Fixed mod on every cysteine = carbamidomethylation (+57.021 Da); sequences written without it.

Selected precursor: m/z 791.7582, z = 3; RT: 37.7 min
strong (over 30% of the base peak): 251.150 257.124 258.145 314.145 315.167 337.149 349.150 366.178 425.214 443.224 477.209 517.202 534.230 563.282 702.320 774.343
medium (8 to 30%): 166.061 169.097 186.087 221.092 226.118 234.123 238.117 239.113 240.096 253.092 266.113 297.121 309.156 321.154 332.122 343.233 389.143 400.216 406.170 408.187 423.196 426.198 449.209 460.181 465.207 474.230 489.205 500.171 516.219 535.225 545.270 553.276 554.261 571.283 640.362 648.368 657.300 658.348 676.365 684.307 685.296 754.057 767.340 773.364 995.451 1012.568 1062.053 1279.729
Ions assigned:
343.233	y3
1012.568	y9
1279.729	y12
640.362	y12 2+
1062.053	y20 2+
754.057	y21 3+
251.150	b2
366.178	b3
767.340	b7
995.451	b9
Putative IDs:
  IHDVCAAIDVGPINKVEQAPVK [highly likely, 90%]
PTMs: only the fixed ones; Chemical formula: C104H173N29O32S; Monoisotopic mass: 2372.2522 Da; Precursor error: +0.2 ppm; Intensity explained: 13%; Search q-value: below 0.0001; Measured neutral mass: 2372.253 Da

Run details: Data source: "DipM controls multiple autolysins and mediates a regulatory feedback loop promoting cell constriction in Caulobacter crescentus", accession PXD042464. Sample species: Caulobacter vibrioides. Conditions of this sample: strain: NA1000 derivative; material: cells; extract: anti-FLAG co-immunoprecipitation after formaldehyde crosslinking. Digestion enzyme: trypsin. Tandem mass spectra were obtained on Q Exactive Plus by means of HCD fragmentation.